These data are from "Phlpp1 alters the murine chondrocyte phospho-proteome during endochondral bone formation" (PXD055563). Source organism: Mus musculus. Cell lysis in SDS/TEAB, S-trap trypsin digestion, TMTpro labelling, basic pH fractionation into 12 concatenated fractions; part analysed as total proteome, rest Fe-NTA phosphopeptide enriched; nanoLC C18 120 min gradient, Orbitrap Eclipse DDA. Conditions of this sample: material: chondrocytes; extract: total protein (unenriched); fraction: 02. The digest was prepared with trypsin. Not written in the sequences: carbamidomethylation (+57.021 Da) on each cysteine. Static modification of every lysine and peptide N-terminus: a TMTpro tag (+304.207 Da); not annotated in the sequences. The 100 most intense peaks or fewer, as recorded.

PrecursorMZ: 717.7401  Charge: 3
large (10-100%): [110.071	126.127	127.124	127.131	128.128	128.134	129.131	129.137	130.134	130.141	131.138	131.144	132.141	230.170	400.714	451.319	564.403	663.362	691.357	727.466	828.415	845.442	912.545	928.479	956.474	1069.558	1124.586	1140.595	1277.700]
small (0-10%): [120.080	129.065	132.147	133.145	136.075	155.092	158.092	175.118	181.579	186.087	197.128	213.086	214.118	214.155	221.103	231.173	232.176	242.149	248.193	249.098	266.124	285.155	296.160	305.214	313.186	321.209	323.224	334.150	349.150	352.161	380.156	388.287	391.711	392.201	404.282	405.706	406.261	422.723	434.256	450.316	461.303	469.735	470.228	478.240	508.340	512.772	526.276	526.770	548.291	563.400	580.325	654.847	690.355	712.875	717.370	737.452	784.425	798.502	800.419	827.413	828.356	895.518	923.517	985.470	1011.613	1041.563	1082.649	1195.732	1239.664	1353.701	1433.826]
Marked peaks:
  956.474 b5+
  691.357 b3+
  828.415 b4+
  129.131 reporter ion
  451.319 y1+
  128.134 reporter ion
  131.138 reporter ion
  130.141 reporter ion
  132.141 reporter ion
  129.137 reporter ion
  130.134 reporter ion
  131.144 reporter ion
  127.124 reporter ion
  126.127 reporter ion
  1069.558 b6+
  127.131 reporter ion
  128.128 reporter ion
  110.071 H immonium
  564.403 y2+
  1140.595 b7+
  928.479 a5+
  727.466 y3+
  912.545 y5+
  663.362 a3+
  305.214 tag ion
  434.256 b1+
  800.419 a4+
  1041.563 a6+
  798.502 y4+
  136.075 Y immonium
  266.124 internal QH
  470.228 b5-NH3++
  1011.613 y6+
  1239.664 b8+
  526.770 b6-NH3++
  285.155 internal AVN
  1353.701 b9+
  712.875 b10++
  1082.649 y7+
  242.149 internal QL
  1195.732 y8+
  469.735 b5-H2O++
  214.118 internal VN
  349.150 internal NAY
  526.276 b6-H2O++
  313.186 internal QLA
  895.518 y5-NH3+
  405.706 b4-H2O++
  406.261 a1+
  132.147 reporter ion
  214.155 internal QL-CO
  186.087 internal NA
  158.092 internal NA-CO
  133.145 reporter ion
Putative peptide: EEQHQLAVNAYLK (confidence 0.99)
Modified residues: only the fixed ones
Calculated monoisotopic mass: 2150.1981 Da
Precursor mass error: +0.2 ppm
Bonds covered: 11 of 12
Protein match: Eukaryotic translation initiation factor 3 subunit A (Eif3a, P23116)
Position in protein: 547-559
Protein's organism: Mus musculus
Order taken from the database: E2-Q3